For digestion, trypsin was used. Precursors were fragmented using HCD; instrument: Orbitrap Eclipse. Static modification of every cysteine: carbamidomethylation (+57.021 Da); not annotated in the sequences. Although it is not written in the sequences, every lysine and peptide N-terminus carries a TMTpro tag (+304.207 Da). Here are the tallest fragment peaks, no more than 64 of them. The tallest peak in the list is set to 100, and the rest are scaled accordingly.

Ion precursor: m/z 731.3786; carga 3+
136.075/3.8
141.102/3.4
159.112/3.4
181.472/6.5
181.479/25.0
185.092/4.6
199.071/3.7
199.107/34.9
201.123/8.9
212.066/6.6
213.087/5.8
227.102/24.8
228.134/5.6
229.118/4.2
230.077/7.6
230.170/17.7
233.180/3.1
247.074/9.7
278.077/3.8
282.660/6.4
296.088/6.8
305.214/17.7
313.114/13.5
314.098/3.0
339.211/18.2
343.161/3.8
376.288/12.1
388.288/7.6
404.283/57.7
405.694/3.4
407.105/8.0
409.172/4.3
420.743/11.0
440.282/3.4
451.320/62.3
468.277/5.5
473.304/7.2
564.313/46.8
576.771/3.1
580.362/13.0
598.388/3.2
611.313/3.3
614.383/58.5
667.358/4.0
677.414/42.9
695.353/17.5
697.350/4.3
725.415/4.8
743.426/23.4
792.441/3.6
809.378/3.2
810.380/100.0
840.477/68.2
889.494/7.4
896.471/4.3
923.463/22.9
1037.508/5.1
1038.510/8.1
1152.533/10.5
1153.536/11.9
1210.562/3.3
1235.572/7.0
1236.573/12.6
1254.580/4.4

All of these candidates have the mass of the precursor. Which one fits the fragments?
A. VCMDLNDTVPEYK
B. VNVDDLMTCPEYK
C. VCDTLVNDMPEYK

A fits best. How many b and y ions match? 12 for A, 6 for B and 7 for C.

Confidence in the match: 0.99
Peak annotations: 136.08 (imm. Y) | 199.11 (PE-CO internal) | 201.12 (TV internal) | 227.10 (PE internal) | 228.13 (LN internal) | 229.12 (DL internal) | 230.08 (ND internal) | 247.07 (MD internal) | 305.21 (intact tag) | 343.16 (DLN internal) | 376.29 (a(1)) | 404.28 (b(1)) | 407.11 (CMD internal) | 420.74 (y(4)²⁺) | 451.32 (y(1)) | 564.31 (b(2)) | 614.38 (y(2)) | 667.36 (a(3)) | 695.35 (b(3)) | 725.42 (y(3)-H2O) | 743.43 (y(3)) | 810.38 (b(4)) | 840.48 (y(4)) | 923.46 (b(5)) | 1037.51 (b(6)) | 1152.53 (b(7)) | 1153.54 (b(7) M+1) | 1235.57 (b(8)-H2O)